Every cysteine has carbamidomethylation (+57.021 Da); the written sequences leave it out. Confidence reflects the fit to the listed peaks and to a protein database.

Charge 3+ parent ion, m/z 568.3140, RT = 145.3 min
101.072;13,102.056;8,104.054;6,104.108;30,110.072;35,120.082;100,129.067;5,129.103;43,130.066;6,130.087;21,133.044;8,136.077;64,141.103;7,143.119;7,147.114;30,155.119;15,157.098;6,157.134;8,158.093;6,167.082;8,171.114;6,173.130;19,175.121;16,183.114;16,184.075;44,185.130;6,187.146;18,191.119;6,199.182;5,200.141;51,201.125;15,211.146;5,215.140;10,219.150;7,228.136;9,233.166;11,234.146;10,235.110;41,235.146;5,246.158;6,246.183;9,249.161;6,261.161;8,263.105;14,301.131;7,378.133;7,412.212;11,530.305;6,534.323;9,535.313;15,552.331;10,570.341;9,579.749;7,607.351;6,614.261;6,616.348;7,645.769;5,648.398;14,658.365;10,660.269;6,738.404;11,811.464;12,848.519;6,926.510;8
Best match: NLFDDLHKLDVFVK - 90%
PTMs: none
Elemental formula: C80H123N19O22
Theoretical neutral mass: 1701.9090 Da
Precursor error: +6.5 ppm
Matched intensity: 34%
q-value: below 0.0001
Protein match: Dolichyl-diphosphooligosaccharide--protein glycosyltransferase subunit 1 (OST1, A0A1D8PK87)
Residues: 421-434
Taxon: Candida albicans
Order not fixed by the main ion series: N1-L2, F3-L9, D10-F12
Assignments: 120.08: Imm-F, 200.14: a2, 129.10: y1-H2O, 110.07: Imm-H, 147.11: y1, 130.09: y1-NH3, 738.40: y12++, 246.18: y2, 228.14: b2, 378.13: int(FDD), 607.35: y5

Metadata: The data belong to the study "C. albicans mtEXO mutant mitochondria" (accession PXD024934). The sample under study is from Candida albicans. Experimental condition: material: isolated mitochondria; extract: FASP trypsin digest. The peptides result from digestion with trypsin. Mass spectrometer: LTQ Orbitrap Elite. Fragmentation method: HCD.